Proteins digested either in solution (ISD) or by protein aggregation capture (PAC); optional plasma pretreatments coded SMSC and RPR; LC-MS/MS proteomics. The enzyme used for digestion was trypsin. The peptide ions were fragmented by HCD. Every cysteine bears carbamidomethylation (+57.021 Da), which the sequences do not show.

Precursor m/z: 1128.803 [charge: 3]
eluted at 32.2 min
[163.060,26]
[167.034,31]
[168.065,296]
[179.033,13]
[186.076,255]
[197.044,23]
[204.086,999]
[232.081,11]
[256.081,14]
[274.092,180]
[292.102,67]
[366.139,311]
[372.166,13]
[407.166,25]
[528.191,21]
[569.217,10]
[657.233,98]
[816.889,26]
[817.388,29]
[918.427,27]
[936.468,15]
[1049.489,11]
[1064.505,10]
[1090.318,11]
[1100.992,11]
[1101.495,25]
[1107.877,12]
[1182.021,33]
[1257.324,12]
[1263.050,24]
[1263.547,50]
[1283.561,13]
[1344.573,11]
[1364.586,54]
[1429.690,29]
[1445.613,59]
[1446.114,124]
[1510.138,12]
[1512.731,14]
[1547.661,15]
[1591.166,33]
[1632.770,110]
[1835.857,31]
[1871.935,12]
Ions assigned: no assignments
Putative peptide: unidentified
Observed mass: 3383.387 Da